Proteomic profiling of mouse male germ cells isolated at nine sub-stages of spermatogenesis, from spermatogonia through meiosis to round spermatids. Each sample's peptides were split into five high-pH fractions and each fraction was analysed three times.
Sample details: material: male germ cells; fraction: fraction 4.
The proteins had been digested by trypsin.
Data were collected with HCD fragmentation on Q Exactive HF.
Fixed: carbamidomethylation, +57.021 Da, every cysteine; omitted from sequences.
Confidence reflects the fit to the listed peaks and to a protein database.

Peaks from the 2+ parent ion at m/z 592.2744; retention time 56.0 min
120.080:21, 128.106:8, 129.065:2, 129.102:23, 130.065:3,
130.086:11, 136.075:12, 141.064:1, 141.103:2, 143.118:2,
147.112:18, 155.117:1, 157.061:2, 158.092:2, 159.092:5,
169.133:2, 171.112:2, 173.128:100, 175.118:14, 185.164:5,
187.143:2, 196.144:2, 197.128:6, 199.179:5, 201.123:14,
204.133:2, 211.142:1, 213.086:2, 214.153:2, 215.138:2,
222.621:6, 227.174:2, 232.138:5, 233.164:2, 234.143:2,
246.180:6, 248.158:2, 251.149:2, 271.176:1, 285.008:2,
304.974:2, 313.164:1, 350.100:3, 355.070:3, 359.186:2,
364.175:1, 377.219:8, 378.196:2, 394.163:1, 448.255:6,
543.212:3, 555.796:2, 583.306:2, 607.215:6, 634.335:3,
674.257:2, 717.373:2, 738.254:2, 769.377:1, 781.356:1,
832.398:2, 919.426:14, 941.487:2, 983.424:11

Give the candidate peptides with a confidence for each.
{"SISDM[Oxidation]WAMVK": 0.99}

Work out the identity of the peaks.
[(129.102, "y1-H2O"), (130.086, "y1-NH3"), (147.112, "y1"), (159.092, "imm. W"), (173.128, "a2"), (201.123, "b2"), (246.180, "y2"), (350.100, "internal SDM[Oxidation]"), (377.219, "y3"), (448.255, "y4"), (634.335, "y5"), (717.373, "y6-CH4SO"), (832.398, "y7-CH4SO"), (919.426, "y8-CH4SO"), (983.424, "y8")]

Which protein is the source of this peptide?
Nuclear pore complex protein Nup93 (Nup93, Q8BJ71), residues 219 to 228.

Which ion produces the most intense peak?
Assignment for m/z 173.128: a2, i.e. the first 2 residues (SI), charge 1+, minus CO.